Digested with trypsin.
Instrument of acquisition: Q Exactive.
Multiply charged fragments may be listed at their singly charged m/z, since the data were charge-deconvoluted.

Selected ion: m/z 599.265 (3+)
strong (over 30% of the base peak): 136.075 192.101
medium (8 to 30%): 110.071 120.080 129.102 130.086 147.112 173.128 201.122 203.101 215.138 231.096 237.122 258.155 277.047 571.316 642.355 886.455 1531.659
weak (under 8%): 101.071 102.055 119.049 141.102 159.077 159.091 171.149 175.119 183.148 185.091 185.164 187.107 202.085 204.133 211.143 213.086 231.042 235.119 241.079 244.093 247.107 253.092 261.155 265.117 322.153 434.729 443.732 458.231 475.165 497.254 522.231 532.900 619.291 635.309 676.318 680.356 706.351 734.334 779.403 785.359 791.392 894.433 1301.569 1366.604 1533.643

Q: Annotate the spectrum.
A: 175.119 y1+; 322.153 y2+; 522.231 y4+; 635.309 y5+; 706.351 y6+; 1301.569 y11+; 1531.659 y13+; 265.117 b2+; 258.155 y2-CH4SO+; 458.231 y4-CH4SO+; 571.316 y5-CH4SO+; 642.355 y6-CH4SO+; 894.433 y8-CH4SO+; 247.107 b2-H2O+; 237.122 a2+; 475.165 internal-TEED; 102.055 immonium E; 110.071 immonium H; 136.075 immonium Y

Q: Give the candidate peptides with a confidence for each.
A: YTTEEDVDHAIAEM[+15.9949]R, 0.99

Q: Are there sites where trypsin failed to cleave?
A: No.

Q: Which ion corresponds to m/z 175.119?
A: The peak at m/z 175.119 belongs to y1+, i.e. the last residue (R), charge 1+.